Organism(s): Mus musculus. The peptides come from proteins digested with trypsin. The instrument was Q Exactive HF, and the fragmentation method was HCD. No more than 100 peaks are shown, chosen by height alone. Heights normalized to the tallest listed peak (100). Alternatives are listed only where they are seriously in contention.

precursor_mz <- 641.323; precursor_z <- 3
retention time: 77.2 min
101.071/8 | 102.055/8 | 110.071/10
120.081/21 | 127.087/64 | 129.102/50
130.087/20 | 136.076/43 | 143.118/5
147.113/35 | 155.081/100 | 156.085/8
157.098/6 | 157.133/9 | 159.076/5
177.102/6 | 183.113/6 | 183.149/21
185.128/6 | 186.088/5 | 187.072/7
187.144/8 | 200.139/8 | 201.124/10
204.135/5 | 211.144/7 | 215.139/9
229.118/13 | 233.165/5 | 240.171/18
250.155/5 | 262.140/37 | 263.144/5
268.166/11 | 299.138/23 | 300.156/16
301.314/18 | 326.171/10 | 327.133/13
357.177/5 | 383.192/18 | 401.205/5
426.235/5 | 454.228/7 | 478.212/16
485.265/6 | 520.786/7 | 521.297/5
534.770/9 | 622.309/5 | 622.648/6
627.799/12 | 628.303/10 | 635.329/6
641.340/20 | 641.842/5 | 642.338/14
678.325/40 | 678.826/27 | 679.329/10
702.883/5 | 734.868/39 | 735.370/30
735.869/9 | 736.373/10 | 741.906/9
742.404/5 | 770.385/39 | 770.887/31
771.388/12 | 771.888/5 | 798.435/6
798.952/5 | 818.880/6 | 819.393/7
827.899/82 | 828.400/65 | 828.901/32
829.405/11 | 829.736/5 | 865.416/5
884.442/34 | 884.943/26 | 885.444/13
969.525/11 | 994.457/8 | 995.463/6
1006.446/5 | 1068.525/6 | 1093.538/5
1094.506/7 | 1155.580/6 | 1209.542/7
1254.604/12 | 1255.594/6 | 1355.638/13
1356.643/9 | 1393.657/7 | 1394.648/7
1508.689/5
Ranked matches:
1) GPIDAITGEARYSLSEDK 0.99
PTMs: none
Calculated mass: 1920.9429 Da
Intensity explained: 77%
Bond coverage: 12 of 17
What each peak is: 155.081 [b2] | 827.899 [y15^2] | 828.400 [y15^2 isotope] | 127.087 [a2] | 129.102 [y1-18] | 136.076 [Y immonium] | 678.325 [y6] | 770.385 [y14^2] | 734.868 [y13^2] | 262.140 [y2] | 147.113 [y1] | 884.442 [y16^2] | 828.901 [y15^2 2nd isotope] | 770.887 [y14^2 isotope] | 735.370 [y13^2 isotope] | 884.943 [y16^2 isotope] | 183.149 [PI-28 internal] | 130.087 [y1-17] | 383.192 [b4] | 240.171 [a3] | 478.212 [y4] | 300.156 [IDA internal] | 1355.638 [y12] | 885.444 [y16^2 2nd isotope] | 229.118 [ID internal] | 627.799 [y11^2] | 771.388 [y14^2 2nd isotope] | 1254.604 [y11] | 268.166 [b3] | 829.405 [y15^2 3rd isotope] | 679.329 [y6 isotope] | 736.373 [y13^2 3rd isotope] | 201.124 [SL internal] | 628.303 [y11^2 isotope] | 326.171 [PID internal] | 215.139 [IT internal] | 1356.643 [y12 isotope] | 157.133 [AI-28 internal] | 534.770 [y9^2] | 735.869 [y13^2 2nd isotope] | 156.085 [b2 isotope] | 102.055 [E immonium] | 187.144 [IT-28 internal] | 187.072 [DA internal] | 454.228 [b5] | 211.144 [PI internal] | 819.393 [y15-17^2] | 1068.525 [y9] | 183.113 [SL-18 internal] | 622.648 [y17^3 isotope] | 185.128 [AI internal] | 159.076 [TG internal] | 426.235 [a5] | 401.205 [DAIT internal] | 250.155 [b3-18] | 263.144 [y2 isotope] | 771.888 [y14^2 3rd isotope] | 622.309 [y17^3]